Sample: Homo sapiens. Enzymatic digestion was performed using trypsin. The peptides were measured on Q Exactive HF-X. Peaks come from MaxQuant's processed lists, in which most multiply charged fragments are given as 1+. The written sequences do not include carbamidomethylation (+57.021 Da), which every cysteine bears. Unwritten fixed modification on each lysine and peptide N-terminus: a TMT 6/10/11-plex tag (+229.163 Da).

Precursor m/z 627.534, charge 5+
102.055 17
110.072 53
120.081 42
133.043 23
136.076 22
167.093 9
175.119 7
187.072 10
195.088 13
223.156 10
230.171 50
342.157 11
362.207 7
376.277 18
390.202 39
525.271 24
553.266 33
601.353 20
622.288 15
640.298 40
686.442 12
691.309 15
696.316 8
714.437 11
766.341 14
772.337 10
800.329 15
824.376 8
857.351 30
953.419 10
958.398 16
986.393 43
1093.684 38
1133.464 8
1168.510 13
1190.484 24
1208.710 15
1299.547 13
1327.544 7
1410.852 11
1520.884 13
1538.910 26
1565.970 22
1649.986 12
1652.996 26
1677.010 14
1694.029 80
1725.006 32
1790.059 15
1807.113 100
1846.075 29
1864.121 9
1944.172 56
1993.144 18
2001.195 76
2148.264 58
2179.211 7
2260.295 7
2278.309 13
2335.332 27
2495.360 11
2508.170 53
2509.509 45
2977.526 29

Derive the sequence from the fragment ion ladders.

The precursor ion at m/z 627.534 carries charge 5+, so its neutral mass is 3132.634 Da.

y series, C-terminal residue first, counted from water plus a proton (19.018):
y1 376.277: +357.259 = K(+229.16)
y? 1093.684: +717.407 = an unassigned stretch
y? 1208.710: +115.026 = D
y? 1565.970: +357.260 = K(+229.16)
y? 1694.029: +128.059 = Q
y? 1807.113: +113.084 = L/I
y? 1944.172: +137.059 = H
y? 2001.195: +57.023 = G
y? 2148.264: +147.069 = F
Whole peptide (MH+) minus the last y ion: 985.38 = an unassigned stretch

In the b series, reading runs from the N-terminus and begins at a proton (1.007):
b1 390.202: +389.195 = C(+57.02) with the terminal +229.16
b2 553.266: +163.064 = Y
b3 640.298: +87.032 = S
b4 800.329: +160.031 = C(+57.02)
b5 857.351: +57.022 = G
b6 986.393: +129.042 = E
b7 1133.464: +147.071 = F
b8 1190.484: +57.020 = G
b9 1327.544: +137.060 = H

Putting the steps together: CYSCGEFGHLQKD[717.407 Da]K. This is not a full sequence. L is written for L/I.

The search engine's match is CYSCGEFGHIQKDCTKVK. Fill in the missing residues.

The gap of 717.407 is C(+57.02)TK(+229.16)V, calculated 717.405.
Whole peptide: calculated 3132.633 Da, measured 3132.634.

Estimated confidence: 0.99
Interpreted peaks:
- 102.055: imm(E)
- 110.072: imm(H)
- 120.081: imm(F)
- 133.043: imm(C(cam))
- 136.076: imm(Y)
- 167.093: GH-CO internal
- 187.072: GE internal
- 195.088: GH internal
- 230.171: cleaved tag
- 342.157: FGH internal
- 362.207: a1
- 376.277: y1
- 390.202: b1
- 525.271: a2
- 553.266: b2
- 601.353: QKD internal
- 622.288: b3-H2O
- 640.298: b3
- 714.437: IQKD internal
- 772.337: a4
- 800.329: b4
- 857.351: b5
- 958.398: a6
- 986.393: b6
- 1093.684: y5
- 1133.464: b7
- 1190.484: b8
- 1208.710: y6
- 1299.547: a9
- 1327.544: b9
- 1565.970: y7
- 1677.010: y8-NH3
- 1694.029: y8
- 1807.113: y9
- 1944.172: y10
- 2001.195: y11
- 2148.264: y12
- 2260.295: y13-NH3